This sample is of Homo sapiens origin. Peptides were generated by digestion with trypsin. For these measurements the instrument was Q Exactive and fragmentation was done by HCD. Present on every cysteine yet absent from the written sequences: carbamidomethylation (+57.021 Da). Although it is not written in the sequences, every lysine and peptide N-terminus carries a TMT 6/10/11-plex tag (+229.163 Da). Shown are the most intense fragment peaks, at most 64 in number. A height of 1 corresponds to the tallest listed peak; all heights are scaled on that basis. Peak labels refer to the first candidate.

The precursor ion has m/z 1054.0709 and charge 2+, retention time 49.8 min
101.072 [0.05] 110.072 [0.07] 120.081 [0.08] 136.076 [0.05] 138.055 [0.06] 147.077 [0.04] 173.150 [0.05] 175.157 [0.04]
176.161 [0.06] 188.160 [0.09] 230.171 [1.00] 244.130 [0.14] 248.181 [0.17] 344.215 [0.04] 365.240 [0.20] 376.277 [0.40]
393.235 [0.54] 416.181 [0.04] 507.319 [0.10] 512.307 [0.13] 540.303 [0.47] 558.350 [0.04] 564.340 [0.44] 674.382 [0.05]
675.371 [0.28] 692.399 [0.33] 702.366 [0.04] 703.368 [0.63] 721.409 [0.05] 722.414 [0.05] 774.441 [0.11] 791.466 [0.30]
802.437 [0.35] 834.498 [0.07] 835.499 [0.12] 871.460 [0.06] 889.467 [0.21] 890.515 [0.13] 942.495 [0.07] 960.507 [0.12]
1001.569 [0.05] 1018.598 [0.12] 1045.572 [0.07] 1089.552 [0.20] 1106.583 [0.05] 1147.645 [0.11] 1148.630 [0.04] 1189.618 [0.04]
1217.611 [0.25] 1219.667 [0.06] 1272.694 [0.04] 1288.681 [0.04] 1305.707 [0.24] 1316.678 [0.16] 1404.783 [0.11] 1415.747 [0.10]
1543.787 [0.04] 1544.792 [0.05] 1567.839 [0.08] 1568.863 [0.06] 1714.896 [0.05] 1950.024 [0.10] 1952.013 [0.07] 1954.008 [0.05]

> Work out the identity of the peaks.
{"whole tag": 230.171, "b_3+": 703.368, "b_1+": 393.235, "b_2+": 540.303, "y_3+": 564.340, "y_1+": 376.277, "b_4+": 802.437, "y_4+": 692.399, "y_5+": 791.466, "a_3+": 675.371, "b_8+": 1217.611, "y_10+": 1305.707, "b_5+": 889.467, "a_1+": 365.240, "b_7+": 1089.552, "b_9+": 1316.678, "a_2+": 512.307, "b_6+": 960.507, "y_7+": 1018.598, "y_11+": 1404.783, "y_8+": 1147.645, "y_5-NH3+": 774.441, "y_2+": 507.319, "b_10+": 1415.747, "imm(F)": 120.081, "y_12+": 1567.839, "b_6-H2O+": 942.495, "b_5-H2O+": 871.460, "y_13+": 1714.896, "imm(Y)": 136.076, "imm(Q)": 101.072, "y_7-NH3+": 1001.569, "y_10-NH3+": 1288.681, "internal SAEQ": 416.181, "a_8+": 1189.618}

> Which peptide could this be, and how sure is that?
YFYVSAEQVVQGMK
Confidence: 0.99

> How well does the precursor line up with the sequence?
Using the theoretical m/z of 1054.0685, one obtains an error of +2.2 ppm.